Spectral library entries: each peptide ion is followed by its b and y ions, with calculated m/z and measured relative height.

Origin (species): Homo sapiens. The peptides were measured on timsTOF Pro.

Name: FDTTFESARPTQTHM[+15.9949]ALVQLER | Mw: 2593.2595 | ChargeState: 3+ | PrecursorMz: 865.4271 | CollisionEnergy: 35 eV
peak 263.10 442 <b(2)>
peak 364.15 551 <b(3)>
peak 417.25 507 <y(3)>
peak 465.20 297 <b(4)>
peak 488.27 580 <y(8)²⁺>
peak 545.30 1000 <y(4)>
peak 556.80 290 <y(9)²⁺>
peak 607.32 753 <y(10)²⁺>
peak 612.27 362 <b(5)>
peak 644.37 362 <y(5)>
peak 671.35 500 <y(11)²⁺>
peak 741.31 391 <b(6)>
peak 757.46 152 <y(6)>
peak 770.40 536 <y(13)²⁺>
peak 810.38 297 <b(14)²⁺>
peak 828.49 188 <y(7)>
peak 848.45 688 <y(14)²⁺>
peak 883.89 543 <b(15)²⁺>
peak 883.97 167 <y(15)²⁺>
peak 919.41 797 <b(16)²⁺>
peak 927.49 348 <y(16)²⁺>
peak 975.53 362 <y(8)>
peak 992.01 971 <y(17)²⁺>
peak 1025.49 609 <b(18)²⁺>
peak 1055.48 167 <b(9)>
peak 1065.54 478 <y(18)²⁺>
peak 1112.59 420 <y(9)>
peak 1116.07 355 <y(19)²⁺>
peak 1166.59 174 <y(20)²⁺>
peak 1210.58 326 <b(21)²⁺>
peak 1213.64 283 <y(10)>
peak 1224.10 283 <y(21)²⁺>
peak 1482.69 203 <b(13)>

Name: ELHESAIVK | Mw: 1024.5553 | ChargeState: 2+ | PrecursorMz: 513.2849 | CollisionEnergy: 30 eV
peak 359.27 585 <y(3)>
peak 380.19 659 <b(3)>
peak 430.30 817 <y(4)>
peak 509.24 549 <b(4)>
peak 517.33 1000 <y(5)>
peak 646.38 537 <y(6)>
peak 667.30 744 <b(6)>
peak 780.39 561 <b(7)>
peak 783.44 122 <y(7)>
peak 879.46 134 <b(8)>

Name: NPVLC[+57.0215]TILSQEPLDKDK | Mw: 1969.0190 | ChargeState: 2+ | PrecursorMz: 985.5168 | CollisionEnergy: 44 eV
peak 311.17 1000 <b(3)>
peak 390.23 859 <y(3)>
peak 424.26 826 <b(4)>
peak 584.29 870 <b(5)>
peak 685.33 304 <b(6)>
peak 715.40 620 <y(6)>
peak 798.42 728 <b(7)>
peak 911.50 446 <b(8)>
peak 972.50 935 <y(8)>
peak 1059.53 609 <y(9)>
peak 1126.59 457 <b(10)>
peak 1172.62 783 <y(10)>
peak 1255.64 804 <b(11)>
peak 1285.70 293 <y(11)>
peak 1386.75 446 <y(12)>